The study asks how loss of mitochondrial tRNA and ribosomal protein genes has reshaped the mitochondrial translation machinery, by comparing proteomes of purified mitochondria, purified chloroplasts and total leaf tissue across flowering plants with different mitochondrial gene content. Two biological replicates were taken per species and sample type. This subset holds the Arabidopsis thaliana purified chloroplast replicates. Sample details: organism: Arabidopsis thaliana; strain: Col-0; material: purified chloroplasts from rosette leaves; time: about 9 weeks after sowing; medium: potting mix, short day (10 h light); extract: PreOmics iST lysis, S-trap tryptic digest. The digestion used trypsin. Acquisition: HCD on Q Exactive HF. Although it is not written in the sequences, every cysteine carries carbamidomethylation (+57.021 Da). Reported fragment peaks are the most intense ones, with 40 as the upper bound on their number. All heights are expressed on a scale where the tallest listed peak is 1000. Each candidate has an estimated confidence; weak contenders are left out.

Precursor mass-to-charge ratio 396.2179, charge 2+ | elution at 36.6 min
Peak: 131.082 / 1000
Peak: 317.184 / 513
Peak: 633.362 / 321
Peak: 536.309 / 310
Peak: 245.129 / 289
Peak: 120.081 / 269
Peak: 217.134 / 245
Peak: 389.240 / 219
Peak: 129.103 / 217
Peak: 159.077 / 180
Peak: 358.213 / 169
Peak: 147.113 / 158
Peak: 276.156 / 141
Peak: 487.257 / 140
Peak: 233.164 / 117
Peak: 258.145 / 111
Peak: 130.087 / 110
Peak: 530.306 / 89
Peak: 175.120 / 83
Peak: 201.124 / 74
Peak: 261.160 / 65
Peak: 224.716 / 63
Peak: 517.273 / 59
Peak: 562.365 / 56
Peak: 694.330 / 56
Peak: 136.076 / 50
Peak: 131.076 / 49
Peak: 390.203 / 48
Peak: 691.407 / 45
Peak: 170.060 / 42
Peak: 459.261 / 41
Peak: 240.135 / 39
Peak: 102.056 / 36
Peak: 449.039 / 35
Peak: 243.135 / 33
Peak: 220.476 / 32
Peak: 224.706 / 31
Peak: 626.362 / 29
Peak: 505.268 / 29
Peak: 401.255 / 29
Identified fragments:
  147.113 y1+
  276.156 y2+
  389.240 y3+
  536.309 y4+
  633.362 y5+
  317.184 y5++
  159.077 b2+
  129.103 y1-H2O+
  130.087 y1-NH3+
  258.145 y2-H2O+
  131.082 a2+
  217.134 int(PF-CO)
  233.164 int(FL-CO)
  243.135 int(LE)
  245.129 int(PF)
  261.160 int(FL)
  358.213 int(PFL)
  390.203 int(FLE)
  487.257 int(PFLE)
  102.056 E immonium
  120.081 F immonium
Call: SAPFLEK (0.98)
Modified residues: none; Mass error: -1.6 ppm; Bond coverage: 5 of 6; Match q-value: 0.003; Measured neutral mass: 790.421 Da; Order taken from the database: S1-A2